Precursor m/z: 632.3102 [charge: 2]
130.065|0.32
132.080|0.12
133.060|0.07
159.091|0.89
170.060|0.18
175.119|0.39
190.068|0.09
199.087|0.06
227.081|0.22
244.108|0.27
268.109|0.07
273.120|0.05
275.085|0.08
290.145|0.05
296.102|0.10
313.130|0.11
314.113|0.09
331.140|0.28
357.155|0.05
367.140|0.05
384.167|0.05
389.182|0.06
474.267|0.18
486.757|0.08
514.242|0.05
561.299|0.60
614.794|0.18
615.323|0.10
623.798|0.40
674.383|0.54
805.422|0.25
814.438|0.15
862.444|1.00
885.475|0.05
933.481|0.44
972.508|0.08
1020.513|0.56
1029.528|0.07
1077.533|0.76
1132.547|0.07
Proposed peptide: WGSAGMISAIDR, probability 99%
Molecular formula: C54H86N16O17S
Calculated mass: 1262.6078 Da
Backbone bonds with an ion: 10 of 11
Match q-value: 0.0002
Source protein: Protein CURVATURE THYLAKOID 1B, chloroplastic (CURT1B, Q8LCA1)
Residues: 115-126
Taxon: Arabidopsis thaliana
Neutral mass: 1262.606 Da
Interpreted peaks: 175.119 = y1; 290.145 = y2; 474.267 = y4; 561.299 = y5; 674.383 = y6; 805.422 = y7; 862.444 = y8; 933.481 = y9; 1020.513 = y10; 1077.533 = y11; 244.108 = b2; 331.140 = b3; 273.120 = y2-17; 313.130 = b3-18; 384.167 = b4-18; 623.798 = prec-17^2; 389.182 = internal-GMIS; 159.091 = immonium W

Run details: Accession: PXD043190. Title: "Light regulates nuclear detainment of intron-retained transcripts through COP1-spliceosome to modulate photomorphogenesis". The biological source of the sample is Arabidopsis thaliana. Sample details: genotype: DCS2 overexpression (YFP tag); treatment: immunoprecipitation bait DCS2 (YFP tag). Proteins were proteolysed with trypsin. The measurements used Orbitrap Fusion as the mass spectrometer and HCD for fragmentation.